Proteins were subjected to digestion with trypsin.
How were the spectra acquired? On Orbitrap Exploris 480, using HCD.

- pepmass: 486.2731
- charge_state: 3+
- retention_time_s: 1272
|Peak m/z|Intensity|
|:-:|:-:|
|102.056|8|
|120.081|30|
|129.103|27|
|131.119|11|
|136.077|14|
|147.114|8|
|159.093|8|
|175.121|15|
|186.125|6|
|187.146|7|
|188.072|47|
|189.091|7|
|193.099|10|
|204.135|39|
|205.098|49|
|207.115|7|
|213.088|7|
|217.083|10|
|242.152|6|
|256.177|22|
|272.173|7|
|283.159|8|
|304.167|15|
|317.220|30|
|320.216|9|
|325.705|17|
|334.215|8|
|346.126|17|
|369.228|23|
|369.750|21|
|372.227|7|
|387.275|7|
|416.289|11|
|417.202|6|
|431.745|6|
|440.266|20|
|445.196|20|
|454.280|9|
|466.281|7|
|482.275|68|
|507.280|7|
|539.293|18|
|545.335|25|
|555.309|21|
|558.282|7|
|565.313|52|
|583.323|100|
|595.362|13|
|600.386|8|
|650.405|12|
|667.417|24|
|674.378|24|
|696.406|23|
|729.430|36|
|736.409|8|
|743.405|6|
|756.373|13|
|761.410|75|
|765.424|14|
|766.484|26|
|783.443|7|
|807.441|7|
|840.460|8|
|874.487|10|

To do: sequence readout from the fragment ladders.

The precursor has m/z 486.2731 and charge 3+, which gives a neutral mass of 1455.797 Da.

y ladder as read from the C-terminus, with water plus a proton (19.018) as the base:
y1 147.114: +128.096 = K
y2 204.135: +57.021 = G
y3 317.220: +113.085 = L/I
y4 416.289: +99.069 = V
y5 545.335: +129.046 = E
y6 674.378: +129.043 = E
y7 761.410: +87.032 = S
y8 874.487: +113.077 = L/I
From the final y ion to the full peptide (MH+): 582.32 = an unread stretch

b fragments, read from the N-terminus, starting with one proton (1.007):
b2 256.177: +255.170 = a gap (could be R + V, in either order)
b4 482.275: +226.098 = a gap (could be E + P, in either order)
b5 583.323: +101.048 = T
b6 696.406: +113.083 = L/I
b7 783.443: +87.037 = S

That gives <255.170><226.098>TLSEEVLGK; these steps do not settle the rest. Mass does not tell L from I, so L stands for either.

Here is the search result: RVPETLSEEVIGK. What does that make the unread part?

RV accounts for the 255.170 gap (calc. 255.170).
PE accounts for the 226.098 gap (calc. 226.095).
The whole peptide comes to 1455.793 Da, against 1455.797 measured.

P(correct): 99%
Marked peaks: E immonium at 102.06; b2-NH3++ at 120.08; y1-H2O at 129.10; y1 at 147.11; y2-H2O at 186.13; y2 at 204.14; internal SE at 217.08; b2 at 256.18; b5-H2O++ at 283.16; y3 at 317.22; internal SEE at 346.13; y4 at 416.29; internal SEEV at 445.20; a4 at 454.28; b4 at 482.28; y5 at 545.34; b5-H2O at 565.31; b5 at 583.32; y6 at 674.38; b6 at 696.41; y7-H2O at 743.41; y7 at 761.41; b7-H2O at 765.42; b7 at 783.44; y8 at 874.49